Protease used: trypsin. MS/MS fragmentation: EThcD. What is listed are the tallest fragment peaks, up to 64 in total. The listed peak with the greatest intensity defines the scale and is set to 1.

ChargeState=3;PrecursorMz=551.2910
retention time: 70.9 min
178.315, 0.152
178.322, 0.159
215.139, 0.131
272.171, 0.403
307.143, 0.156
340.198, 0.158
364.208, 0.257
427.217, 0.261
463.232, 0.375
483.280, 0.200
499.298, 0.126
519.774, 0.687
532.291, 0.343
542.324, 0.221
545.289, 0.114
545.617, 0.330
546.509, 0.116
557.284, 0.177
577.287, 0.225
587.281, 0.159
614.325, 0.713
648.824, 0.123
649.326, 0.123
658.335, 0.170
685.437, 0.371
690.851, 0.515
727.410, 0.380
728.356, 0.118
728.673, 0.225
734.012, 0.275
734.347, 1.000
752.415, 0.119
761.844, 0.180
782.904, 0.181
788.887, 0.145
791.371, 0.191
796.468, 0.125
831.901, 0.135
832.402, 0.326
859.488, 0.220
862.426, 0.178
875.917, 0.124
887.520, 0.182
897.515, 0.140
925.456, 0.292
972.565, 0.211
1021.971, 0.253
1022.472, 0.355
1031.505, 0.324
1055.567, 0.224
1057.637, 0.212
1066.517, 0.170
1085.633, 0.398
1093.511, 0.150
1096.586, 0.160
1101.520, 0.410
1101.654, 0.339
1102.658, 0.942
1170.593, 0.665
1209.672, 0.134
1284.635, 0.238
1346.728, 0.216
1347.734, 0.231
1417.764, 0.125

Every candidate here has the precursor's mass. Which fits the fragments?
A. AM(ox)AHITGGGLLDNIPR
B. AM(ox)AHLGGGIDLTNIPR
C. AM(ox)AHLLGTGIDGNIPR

The answer is A.

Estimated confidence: high, 99%
Fragment assignments: 272.171 y2; 499.298 y4; 614.325 y5; 727.410 y6; 364.208 y6²⁺; 897.515 y8; 483.280 z4; 1096.586 z11; 1209.672 z12; 1346.728 z13; 1417.764 z14; 782.904 z15²⁺; 925.456 b10; 463.232 b10²⁺; 519.774 b11²⁺; 577.287 b12²⁺; 690.851 b14²⁺; 307.143 c3; 557.284 c5; 658.335 c6; 1055.567 c11; 1170.593 c12; 1284.635 c13; 1347.734 z13+H; 545.289 precursor-H2O³⁺; 545.617 precursor-NH3³⁺; 215.139 int. IT